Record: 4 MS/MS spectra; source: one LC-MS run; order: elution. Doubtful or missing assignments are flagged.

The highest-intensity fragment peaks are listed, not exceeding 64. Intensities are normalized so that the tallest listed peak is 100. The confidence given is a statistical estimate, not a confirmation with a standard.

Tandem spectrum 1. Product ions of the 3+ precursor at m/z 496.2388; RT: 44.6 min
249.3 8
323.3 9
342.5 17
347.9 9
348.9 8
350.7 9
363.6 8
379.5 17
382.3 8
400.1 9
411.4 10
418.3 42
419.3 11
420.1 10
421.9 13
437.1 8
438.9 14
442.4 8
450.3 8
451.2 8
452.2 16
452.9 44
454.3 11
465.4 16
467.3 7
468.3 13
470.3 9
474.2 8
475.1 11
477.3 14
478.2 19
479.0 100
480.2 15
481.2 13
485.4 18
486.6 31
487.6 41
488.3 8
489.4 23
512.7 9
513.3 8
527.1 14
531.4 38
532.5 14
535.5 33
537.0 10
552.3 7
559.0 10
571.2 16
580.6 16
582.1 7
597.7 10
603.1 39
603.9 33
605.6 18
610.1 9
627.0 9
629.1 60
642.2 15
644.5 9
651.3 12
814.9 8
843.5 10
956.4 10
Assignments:
ion	m/z
y4	418.3
y5	531.4
y6	644.5
y11^2	580.6
y12^2	629.1
b8	843.5
b9	956.4
b9^2	479.0
b10^2	535.5
y5-18	513.3
b5 or b11^2	571.2
y4 iso1	419.3
y5 iso1	532.5
Putative peptide: DDPS[+27.9949]QSANLLAEAK, 0.55; alternatively DDPSQS[+27.9949]ANLLAEAK, 0.30
Positional isomers that this scan does not fully resolve.
Protein's organism: Staphylococcus aureus | Observed mass: 1485.695 Da

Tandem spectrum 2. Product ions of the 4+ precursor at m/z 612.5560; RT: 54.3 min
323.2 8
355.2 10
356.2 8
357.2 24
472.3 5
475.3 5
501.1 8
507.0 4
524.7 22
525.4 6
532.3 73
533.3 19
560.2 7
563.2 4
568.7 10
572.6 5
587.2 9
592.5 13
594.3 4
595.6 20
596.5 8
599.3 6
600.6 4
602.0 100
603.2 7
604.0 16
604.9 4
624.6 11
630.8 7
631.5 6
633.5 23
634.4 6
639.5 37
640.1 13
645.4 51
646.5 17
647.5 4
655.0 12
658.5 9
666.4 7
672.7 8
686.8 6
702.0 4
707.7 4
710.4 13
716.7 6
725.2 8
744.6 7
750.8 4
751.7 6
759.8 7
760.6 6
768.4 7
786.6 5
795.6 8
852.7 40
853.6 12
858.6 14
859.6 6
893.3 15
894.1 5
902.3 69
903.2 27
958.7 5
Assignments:
ion	m/z
y4	475.3
y5	532.3
y6	645.4
y6^2	323.2
y8	858.6
y19^3	672.7
y20^3	710.4
b15^2	795.6
b16^2	852.7
b17^2	902.3
b18^2	958.7
y5 iso1	533.3
y6 iso1	646.5
y8 iso1	859.6
Putative peptide: N[+0.9840]GFIQSLKDDPSQSANVLGEAQK, 0.70; alternatively NGFIQSLKDDPSQ[+0.9840]SANVLGEAQK, 0.15; alternatively NGFIQ[+0.9840]SLKDDPSQSANVLGEAQK, 0.05
Positional isomers that this scan does not fully resolve.
Protein's organism: Staphylococcus aureus | Observed mass: 2446.195 Da

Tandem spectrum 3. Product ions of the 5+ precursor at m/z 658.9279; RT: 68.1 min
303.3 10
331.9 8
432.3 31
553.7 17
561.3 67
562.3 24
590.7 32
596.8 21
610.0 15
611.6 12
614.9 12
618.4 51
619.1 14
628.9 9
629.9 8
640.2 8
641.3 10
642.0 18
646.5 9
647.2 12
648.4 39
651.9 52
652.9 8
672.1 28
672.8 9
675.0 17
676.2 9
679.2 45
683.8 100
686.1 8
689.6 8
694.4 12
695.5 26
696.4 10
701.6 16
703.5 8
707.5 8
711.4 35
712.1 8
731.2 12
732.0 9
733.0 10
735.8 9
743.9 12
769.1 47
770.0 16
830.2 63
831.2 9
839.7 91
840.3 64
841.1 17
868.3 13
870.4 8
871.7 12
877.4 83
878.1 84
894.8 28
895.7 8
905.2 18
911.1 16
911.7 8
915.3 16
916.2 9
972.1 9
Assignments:
ion	m/z
y2	303.3
y3	432.3
y4	561.3
y14^2	878.1
b12^2	695.5
b13^2	769.1
b15^2	915.3
b21^3	839.7
b22^3	877.4
y4 iso1	562.3
Putative peptide: ADNKFNKEQQN[+0.9840]AFYEILHLPNLTEEQR, 0.20; alternatively ADN[+0.9840]KFNKEQQNAFYEILHLPNLTEEQR, 0.15; alternatively ADNKFN[+0.9840]KEQQNAFYEILHLPNLTEEQR, 0.15; alternatively ADNKFNKEQQ[+0.9840]NAFYEILHLPNLTEEQR, 0.10
Positional isomers that this scan does not fully resolve.
Observed mass: 3289.603 Da

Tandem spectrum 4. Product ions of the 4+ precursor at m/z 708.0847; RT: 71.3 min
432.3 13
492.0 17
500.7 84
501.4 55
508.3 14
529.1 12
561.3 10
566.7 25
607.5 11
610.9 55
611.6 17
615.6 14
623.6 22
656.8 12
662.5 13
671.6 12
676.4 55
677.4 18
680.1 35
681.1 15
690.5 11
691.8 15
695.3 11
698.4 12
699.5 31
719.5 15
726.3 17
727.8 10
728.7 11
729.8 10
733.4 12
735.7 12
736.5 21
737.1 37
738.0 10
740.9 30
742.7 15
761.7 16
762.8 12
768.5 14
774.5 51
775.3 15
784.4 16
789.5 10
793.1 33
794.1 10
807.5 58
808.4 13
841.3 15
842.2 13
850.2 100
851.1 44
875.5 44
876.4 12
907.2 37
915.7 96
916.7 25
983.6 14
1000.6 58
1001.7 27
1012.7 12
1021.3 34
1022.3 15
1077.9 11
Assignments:
ion	m/z
y3	432.3
y4	561.3
y5	676.4
y6	789.5
y8	1000.6
b13^2	793.1
b14^2	850.2
b15^2	915.7
b17^2	1021.3
y11^2 or b11^2	680.1
b12^2 or y12^2	736.5
y5 iso1	677.4
y8 iso1	1001.7
Putative peptide: FNKDQQSAFYEILNMPNLN[+0.9840]EEQR, 0.85
Error: +0.8 ppm | Bond coverage: 7 of 22 | Protein's organism: Staphylococcus aureus | Observed mass: 2828.310 Da

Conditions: The sample was taken from Homo sapiens. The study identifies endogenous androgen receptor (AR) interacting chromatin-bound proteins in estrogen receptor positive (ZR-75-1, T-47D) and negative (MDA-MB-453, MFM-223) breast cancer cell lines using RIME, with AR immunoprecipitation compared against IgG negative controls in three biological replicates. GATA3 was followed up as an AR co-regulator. The proteins were cleaved with trypsin. Measured on LTQ Orbitrap Velos (CID). MS2 resolution: low (0.5 m/z tolerance).